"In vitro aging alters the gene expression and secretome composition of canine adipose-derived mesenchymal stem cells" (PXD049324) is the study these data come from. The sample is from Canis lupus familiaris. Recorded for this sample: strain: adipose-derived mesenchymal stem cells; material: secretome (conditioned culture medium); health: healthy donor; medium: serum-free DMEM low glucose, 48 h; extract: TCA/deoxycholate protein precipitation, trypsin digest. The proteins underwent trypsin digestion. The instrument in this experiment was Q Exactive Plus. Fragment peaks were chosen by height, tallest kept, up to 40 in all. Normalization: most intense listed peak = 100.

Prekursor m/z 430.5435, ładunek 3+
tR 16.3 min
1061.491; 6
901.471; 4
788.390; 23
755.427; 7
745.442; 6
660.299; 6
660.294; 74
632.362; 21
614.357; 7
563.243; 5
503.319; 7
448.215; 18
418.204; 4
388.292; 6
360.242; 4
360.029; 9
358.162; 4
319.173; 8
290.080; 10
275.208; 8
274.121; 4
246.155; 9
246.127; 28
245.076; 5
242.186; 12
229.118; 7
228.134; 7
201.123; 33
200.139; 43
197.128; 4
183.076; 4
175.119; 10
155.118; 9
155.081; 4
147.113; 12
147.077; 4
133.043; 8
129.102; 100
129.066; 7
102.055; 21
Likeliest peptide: VEC[Carbamidomethyl]LKPDESGR
How sure: 0.99
PTMs: carbamidomethylation on C3
Elemental formula: C52H88N16O20S
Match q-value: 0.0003
Stretches of unproven order: V1-E2, S9-G10
Ion assignments:
immonium E 102.055
immonium C(cam) 133.043
y_1+ 175.119
a_2+ 201.123
b_2+ 229.118
y_3+ 319.173
y_4+ 448.215
y_5+ 563.243
y_6+ 660.294
y_7+ 788.390
y_8+ 901.471